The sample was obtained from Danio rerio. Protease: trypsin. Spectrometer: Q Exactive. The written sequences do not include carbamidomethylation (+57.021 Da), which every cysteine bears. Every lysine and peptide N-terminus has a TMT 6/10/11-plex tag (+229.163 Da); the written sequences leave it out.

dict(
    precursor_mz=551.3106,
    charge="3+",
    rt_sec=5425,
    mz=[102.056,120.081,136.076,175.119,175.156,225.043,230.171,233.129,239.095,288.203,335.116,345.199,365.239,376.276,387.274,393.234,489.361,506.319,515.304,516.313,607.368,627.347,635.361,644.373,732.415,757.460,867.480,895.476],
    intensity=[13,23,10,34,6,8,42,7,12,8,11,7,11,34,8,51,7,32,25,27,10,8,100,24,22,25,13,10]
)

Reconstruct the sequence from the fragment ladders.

At charge 3+, a precursor m/z of 551.3106 gives a neutral mass of 1650.910 Da.

The y series goes from the C-terminus, and its starting value is water plus a proton (19.018):
y1 175.119: +156.101 = R
y2 288.203: +113.084 = L/I
y3 387.274: +99.071 = V
y4 516.313: +129.039 = E
y5 644.373: +128.060 = Q
y6 757.460: +113.087 = L/I
Last y ion to MH+: 894.46 = unidentified residues

b ladder, starting at 1.007 for a proton, read from the N-terminus:
b1 393.234: +392.227 = Y with the terminal +229.16
b2 506.319: +113.085 = L/I
b3 635.361: +129.042 = E
b4 732.415: +97.054 = P
b5 895.476: +163.061 = Y

The peptide in the match is YLEPYLQEVIR, at 1650.918 Da by calculation. The mass differences alone cannot distinguish L from I.

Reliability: almost certain, 99%
Peak labels: 102.06 = imm E, 136.08 = imm Y, 175.12 = y1, 230.17 = cleaved tag, 288.20 = y2, 365.24 = a1, 387.27 = y3, 393.23 = b1, 506.32 = b2, 516.31 = y4, 607.37 = a3, 627.35 = y5-17, 635.36 = b3, 644.37 = y5, 732.42 = b4, 757.46 = y6, 867.48 = a5, 895.48 = b5